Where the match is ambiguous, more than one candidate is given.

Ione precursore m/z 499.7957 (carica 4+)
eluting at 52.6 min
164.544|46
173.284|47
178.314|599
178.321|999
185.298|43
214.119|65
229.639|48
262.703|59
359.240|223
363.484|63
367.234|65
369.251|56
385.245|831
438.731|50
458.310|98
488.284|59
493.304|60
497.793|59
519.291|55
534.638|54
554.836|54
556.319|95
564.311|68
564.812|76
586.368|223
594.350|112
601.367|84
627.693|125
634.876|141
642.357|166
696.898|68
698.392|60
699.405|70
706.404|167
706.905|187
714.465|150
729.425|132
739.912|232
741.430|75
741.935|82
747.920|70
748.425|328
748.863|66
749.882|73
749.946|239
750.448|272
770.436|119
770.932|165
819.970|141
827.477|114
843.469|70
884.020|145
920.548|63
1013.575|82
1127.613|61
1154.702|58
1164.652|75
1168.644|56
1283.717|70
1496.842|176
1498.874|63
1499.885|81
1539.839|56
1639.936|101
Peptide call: VNKEIQNAVNGVKQIKTL [near certain]
Mods: none | Monoisotopic mass: 1995.1477 Da | Mass error: +3.0 ppm | Share of listed intensity explained: 36% | Bond coverage: 14 of 17 | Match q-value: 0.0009 | Species: Homo sapiens | Neutral mass: 1995.154 Da | Order taken from the database: G11-V12, I15-K16, T17-L18
Peak assignments:
mz,ion
367.234,y(10)(3+)
458.310,z(4)
586.368,z(5)
714.465,z(6)
1154.702,z(11)
634.876,z(12)(2+)
819.970,z(15)(2+)
884.020,z(16)(2+)
627.693,z(17)(3+)
214.119,b(2)
359.240,c(3)
488.284,c(4)
601.367,c(5)
729.425,c(6)
843.469,c(7)
1013.575,c(9)
1127.613,c(10)
564.311,c(10)(2+)
1283.717,c(12)
642.357,c(12)(2+)
706.404,c(13)(2+)
770.436,c(14)(2+)
594.350,c(16)(3+)
1639.936,z(15)+H
564.812,c(10)(2+)+i
706.905,c(13)(2+)+i
770.932,c(14)(2+)+i

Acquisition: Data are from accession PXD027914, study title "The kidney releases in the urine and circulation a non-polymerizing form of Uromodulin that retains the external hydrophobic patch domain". Derived from Homo sapiens. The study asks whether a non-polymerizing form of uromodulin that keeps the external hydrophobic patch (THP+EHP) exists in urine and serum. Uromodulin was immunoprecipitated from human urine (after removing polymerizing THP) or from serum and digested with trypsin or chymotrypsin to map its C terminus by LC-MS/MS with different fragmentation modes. Sample conditions: method: Orbitrap Fusion Lumos, chymotrypsin digest, EThcD. Proteolysis: chymotrypsin. Fragmented by EThcD.